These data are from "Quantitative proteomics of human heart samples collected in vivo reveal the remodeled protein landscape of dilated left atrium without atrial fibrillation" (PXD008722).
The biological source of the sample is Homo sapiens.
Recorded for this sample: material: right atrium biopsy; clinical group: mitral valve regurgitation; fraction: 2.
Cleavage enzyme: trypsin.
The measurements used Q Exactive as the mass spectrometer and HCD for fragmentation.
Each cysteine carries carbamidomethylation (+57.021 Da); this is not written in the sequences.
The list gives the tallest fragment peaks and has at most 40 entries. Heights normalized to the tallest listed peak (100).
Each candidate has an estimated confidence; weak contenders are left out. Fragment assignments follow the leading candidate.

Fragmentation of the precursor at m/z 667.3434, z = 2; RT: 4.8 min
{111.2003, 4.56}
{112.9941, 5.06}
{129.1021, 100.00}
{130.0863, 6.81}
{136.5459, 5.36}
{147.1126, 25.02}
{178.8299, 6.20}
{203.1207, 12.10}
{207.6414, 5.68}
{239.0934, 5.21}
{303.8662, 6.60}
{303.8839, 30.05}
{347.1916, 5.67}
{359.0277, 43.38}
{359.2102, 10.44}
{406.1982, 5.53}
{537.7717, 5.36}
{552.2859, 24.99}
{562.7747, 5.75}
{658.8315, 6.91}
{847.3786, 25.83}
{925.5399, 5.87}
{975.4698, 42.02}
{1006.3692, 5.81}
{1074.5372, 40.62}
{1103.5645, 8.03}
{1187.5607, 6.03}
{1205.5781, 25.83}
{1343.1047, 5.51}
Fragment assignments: 147.11 is y1 +K; 347.19 is y3 +AE; 847.38 is y7; 975.47 is y8 +K; 1074.54 is y9 +V; 537.77 is y9(2+); 1205.58 is y10 +M; 359.21 is b3 +KMV; 1187.56 is b10; 129.10 is y1-H2O; 130.09 is y1-NH3; 658.83 is p-NH3(2+)
Ranking:
#1 KMVKDQQEAEK, probability 99%
PTMs: none | Elemental formula: C55H96N16O20S | Calculated monoisotopic mass: 1332.6708 Da | Mass error: +1.1 ppm | Bonds covered: 6 of 10 | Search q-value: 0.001 | Source protein: Cytoplasmic dynein 1 heavy chain 1 (DYNC1H1, Q14204) | Residues the ladder does not order: D5-E8, A9-E10